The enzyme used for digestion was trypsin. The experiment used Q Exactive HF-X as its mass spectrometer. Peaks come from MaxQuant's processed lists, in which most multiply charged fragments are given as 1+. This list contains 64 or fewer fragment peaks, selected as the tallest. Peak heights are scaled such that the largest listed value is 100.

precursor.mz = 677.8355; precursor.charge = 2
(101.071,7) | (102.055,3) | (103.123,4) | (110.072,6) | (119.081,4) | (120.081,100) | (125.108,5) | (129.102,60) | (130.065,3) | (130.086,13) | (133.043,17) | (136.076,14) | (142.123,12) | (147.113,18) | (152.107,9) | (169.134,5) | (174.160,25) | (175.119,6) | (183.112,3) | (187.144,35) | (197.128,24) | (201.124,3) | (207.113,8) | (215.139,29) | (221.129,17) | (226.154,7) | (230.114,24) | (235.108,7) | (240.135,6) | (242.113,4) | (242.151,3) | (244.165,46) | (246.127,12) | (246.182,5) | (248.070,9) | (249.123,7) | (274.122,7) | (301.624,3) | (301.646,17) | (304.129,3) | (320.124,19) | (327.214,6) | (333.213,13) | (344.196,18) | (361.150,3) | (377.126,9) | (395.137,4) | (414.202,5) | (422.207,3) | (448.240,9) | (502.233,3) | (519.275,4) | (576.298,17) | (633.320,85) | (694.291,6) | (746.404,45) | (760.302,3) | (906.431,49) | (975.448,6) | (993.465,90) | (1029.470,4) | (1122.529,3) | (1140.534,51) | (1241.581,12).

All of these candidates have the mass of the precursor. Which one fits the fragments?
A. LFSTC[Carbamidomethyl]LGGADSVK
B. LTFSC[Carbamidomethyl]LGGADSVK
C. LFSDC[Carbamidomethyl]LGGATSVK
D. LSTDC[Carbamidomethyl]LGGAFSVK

Answer: B
For the b and y ions, the match counts are 10 for A, 13 for B, 4 for C and 5 for D.

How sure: 99%
Fragment ions:
Imm-F: 120.081
y1-H2O: 129.102
y1-NH3: 130.086
Imm-C(cam): 133.043
y1: 147.113
a2: 187.144
b2-H2O: 197.128
internal FS-CO: 207.113
b2: 215.139
internal TF-CO: 221.129
internal FS: 235.108
internal C[Carbamidomethyl]L-CO: 246.127
y2: 246.182
internal SC[Carbamidomethyl]: 248.070
internal TF: 249.123
internal C[Carbamidomethyl]L: 274.122
y3: 333.213
b3-H2O: 344.196
internal FSC[Carbamidomethyl]-H2O: 377.126
internal FSC[Carbamidomethyl]: 395.137
y4: 448.240
y5: 519.275
y6: 576.298
y7: 633.320
y8: 746.404
y9: 906.431
y10-H2O: 975.448
y10: 993.465
y11-H2O: 1122.529
y11: 1140.534
y12: 1241.581